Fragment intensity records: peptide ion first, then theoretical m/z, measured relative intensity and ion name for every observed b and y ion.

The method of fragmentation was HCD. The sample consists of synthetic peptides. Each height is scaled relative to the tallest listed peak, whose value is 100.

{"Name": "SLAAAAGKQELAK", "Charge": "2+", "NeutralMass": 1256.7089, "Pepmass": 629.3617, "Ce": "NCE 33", "peak_list": [[147.113, 25, "y1"], [201.123, 100, "b2"], [218.150, 24, "y2"], [272.160, 93, "b3"], [331.234, 11, "y3"], [343.198, 36, "b4"], [358.719, 1, "y6(2+)"], [387.229, 4, "y7(2+)"], [399.727, 1, "b9(2+)"], [414.235, 18, "b5"], [422.748, 14, "y8(2+)"], [458.267, 30, "y9(2+)"], [460.277, 8, "y4"], [464.248, 3, "b10(2+)"], [485.272, 6, "b6"], [493.785, 47, "y10(2+)"], [520.790, 2, "b11(2+)"], [529.304, 88, "y11(2+)"], [542.293, 2, "b7"], [556.309, 5, "b12(2+)"], [585.846, 9, "y12(2+)"], [588.335, 12, "y5"], [670.388, 3, "b8"], [716.430, 8, "y6"], [773.452, 46, "y7"], [798.447, 3, "b9"], [844.489, 53, "y8"], [915.526, 47, "y9"], [927.489, 9, "b10"], [986.563, 30, "y10"], [1040.573, 6, "b11"], [1057.600, 35, "y11"], [1111.611, 4, "b12"]]}

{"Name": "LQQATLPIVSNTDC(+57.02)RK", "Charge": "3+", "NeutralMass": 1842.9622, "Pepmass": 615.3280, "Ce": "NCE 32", "peak_list": [[147.113, 11, "y1"], [242.150, 45, "b2"], [303.214, 1, "y2"], [340.163, 1, "y5(2+)"], [370.208, 10, "b3"], [440.701, 5, "y7(2+)"], [463.245, 22, "y3"], [490.235, 12, "y8(2+)"], [542.293, 2, "b5"], [546.777, 4, "y9(2+)"], [578.271, 6, "y4"], [595.303, 100, "y10(2+)"], [651.845, 17, "y11(2+)"], [655.377, 4, "b6"], [679.319, 8, "y5"], [702.369, 11, "y12(2+)"], [737.888, 19, "y13(2+)"], [801.917, 18, "y14(2+)"], [849.436, 1, "b15(2+)"], [865.946, 1, "y15(2+)"], [880.394, 39, "y7"], [979.463, 30, "y8"], [1092.547, 7, "y9"], [1189.599, 73, "y10"], [1302.683, 3, "y11"], [1403.731, 4, "y12"]]}

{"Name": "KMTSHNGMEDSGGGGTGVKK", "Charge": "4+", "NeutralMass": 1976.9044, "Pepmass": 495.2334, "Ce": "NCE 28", "peak_list": [[147.113, 27, "y1"], [216.134, 2, "y7(3+)"], [216.152, 9, "y4(2+)"], [260.143, 4, "b2"], [266.676, 25, "y5(2+)"], [275.208, 22, "y2"], [293.144, 26, "b5(2+)"], [295.187, 34, "y6(2+)"], [323.698, 57, "y7(2+)"], [350.166, 35, "b6(2+)"], [352.208, 85, "y8(2+)"], [361.190, 2, "b3"], [374.276, 8, "y3"], [377.823, 2, "b10(3+)"], [378.677, 23, "b7(2+)"], [380.719, 61, "y9(2+)"], [406.834, 5, "b11(3+)"], [424.235, 62, "y10(2+)"], [425.841, 3, "b12(3+)"], [431.298, 63, "y4"], [444.197, 33, "b8(2+)"], [444.848, 15, "b13(3+)"], [448.222, 4, "b4"], [463.856, 8, "b14(3+)"], [465.217, 5, "y15(3+)"], [481.749, 30, "y11(2+)"], [482.863, 2, "b15(3+)"], [508.718, 42, "b9(2+)"], [516.545, 3, "b16(3+)"], [532.345, 33, "y5"], [539.914, 6, "y17(3+)"], [546.270, 35, "y12(2+)"], [566.232, 100, "b10(2+)"], [573.597, 42, "y18(3+)"], [585.281, 20, "b5"], [589.367, 35, "y6"], [609.748, 33, "b11(2+)"], [611.274, 29, "b19(3+)"], [611.790, 16, "y13(2+)"], [617.277, 82, "y19(3+)"], [638.258, 35, "b12(2+)"], [640.301, 41, "y14(2+)"], [646.388, 45, "y7"], [666.769, 24, "b13(2+)"], [695.280, 14, "b14(2+)"], [697.322, 30, "y15(2+)"], [703.410, 51, "y8"], [723.790, 24, "b15(2+)"], [760.431, 35, "y9"], [802.825, 9, "b17(2+)"], [809.368, 4, "y17(2+)"], [847.463, 10, "y10"], [852.359, 5, "b18(2+)"], [859.892, 3, "y18(2+)"], [887.386, 3, "b8"], [962.490, 5, "y11"], [1091.533, 3, "y12"]]}

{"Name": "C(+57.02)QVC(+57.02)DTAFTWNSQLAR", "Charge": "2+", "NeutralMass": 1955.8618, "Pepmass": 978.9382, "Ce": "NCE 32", "peak_list": [[175.119, 14, "y1"], [289.096, 100, "b2"], [388.165, 34, "b3"], [688.374, 13, "y6"], [874.453, 26, "y7"], [975.501, 58, "y8"], [1122.569, 62, "y9"], [1193.606, 48, "y10"], [1294.654, 33, "y11"], [1569.711, 62, "y13"], [1668.780, 34, "y14"]]}

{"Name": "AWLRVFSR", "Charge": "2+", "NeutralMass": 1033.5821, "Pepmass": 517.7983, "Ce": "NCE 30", "peak_list": [[175.119, 90, "y1"], [258.124, 100, "b2"], [262.151, 10, "y2"], [332.698, 4, "y5(2+)"], [371.208, 6, "b3"], [389.240, 14, "y6(2+)"], [409.219, 22, "y3"], [482.280, 9, "y7(2+)"], [508.288, 48, "y4"], [527.309, 18, "b4"], [626.377, 9, "b5"], [773.446, 25, "b6"], [860.478, 43, "b7"]]}

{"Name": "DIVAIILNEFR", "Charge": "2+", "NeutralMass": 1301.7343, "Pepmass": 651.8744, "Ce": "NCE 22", "peak_list": [[175.119, 6, "y1"], [229.118, 52, "b2"], [322.187, 13, "y2"], [328.187, 53, "b3"], [396.224, 1, "y6(2+)"], [399.224, 81, "b4"], [451.230, 8, "y3"], [452.766, 6, "y7(2+)"], [488.285, 2, "y8(2+)"], [512.308, 55, "b5"], [537.819, 18, "y9(2+)"], [565.273, 54, "y4"], [594.361, 1, "y10(2+)"], [625.392, 33, "b6"], [678.357, 65, "y5"], [738.476, 11, "b7"], [791.441, 100, "y6"], [852.519, 1, "b8"], [904.525, 56, "y7"], [975.562, 66, "y8"], [981.562, 4, "b9"], [1074.631, 24, "y9"], [1128.630, 1, "b10"]]}

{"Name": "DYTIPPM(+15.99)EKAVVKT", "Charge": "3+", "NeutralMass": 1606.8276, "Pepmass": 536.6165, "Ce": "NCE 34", "peak_list": [[120.066, 36, "y1"], [248.160, 20, "y2"], [279.098, 24, "b2"], [347.229, 4, "y3"], [380.145, 20, "b3"], [461.257, 2, "y8(2+)"], [509.784, 12, "y9(2+)"], [558.310, 100, "y10(2+)"], [614.852, 3, "y11(2+)"], [1018.560, 3, "y9"], [1115.613, 3, "y10"]]}

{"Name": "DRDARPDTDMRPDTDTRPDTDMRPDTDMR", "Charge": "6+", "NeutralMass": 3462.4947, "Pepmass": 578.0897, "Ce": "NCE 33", "peak_list": [[175.119, 13, "y1"], [272.135, 4, "b2"], [306.159, 100, "y2"], [307.654, 9, "b5(2+)"], [356.180, 2, "b6(2+)"], [367.661, 2, "y6(2+)"], [387.162, 40, "b3"], [413.694, 16, "b7(2+)"], [443.870, 5, "b11(3+)"], [445.711, 1, "y7(2+)"], [458.199, 2, "b4"], [464.218, 10, "b8(2+)"], [483.875, 2, "y12(3+)"], [511.231, 82, "y8(2+)"], [514.564, 14, "b13(3+)"], [521.731, 88, "b9(2+)"], [522.234, 44, "y4"], [548.246, 7, "b14(3+)"], [569.591, 61, "y14(3+)"], [586.588, 66, "b15(3+)"], [587.251, 33, "b10(2+)"], [619.269, 10, "y10(2+)"], [620.271, 6, "b16(3+)"], [641.616, 5, "y16(3+)"], [665.302, 4, "b11(2+)"], [712.309, 6, "y18(3+)"], [725.308, 7, "y12(2+)"], [734.314, 7, "y6"]]}

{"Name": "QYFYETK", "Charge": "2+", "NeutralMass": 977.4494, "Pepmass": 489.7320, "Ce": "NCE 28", "peak_list": [[147.113, 25, "y1"], [248.160, 97, "y2"], [270.637, 1, "y4(2+)"], [292.129, 8, "b2"], [344.171, 33, "y5(2+)"], [377.203, 39, "y3"], [425.703, 2, "y6(2+)"], [439.198, 4, "b3"], [540.266, 100, "y4"], [602.261, 1, "b4"], [687.335, 94, "y5"], [731.304, 1, "b5"], [832.351, 3, "b6"], [850.398, 11, "y6"]]}

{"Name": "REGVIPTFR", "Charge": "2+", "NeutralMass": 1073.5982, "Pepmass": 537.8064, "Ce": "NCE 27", "peak_list": [[175.119, 99, "y1"], [286.151, 15, "b2"], [322.187, 4, "y2"], [326.692, 5, "b6(2+)"], [442.241, 13, "b4"], [520.288, 36, "y4"], [555.325, 100, "b5"], [633.372, 6, "y5"], [732.440, 4, "y6"], [753.425, 29, "b7"], [789.462, 25, "y7"], [900.494, 55, "b8"], [918.504, 48, "y8"]]}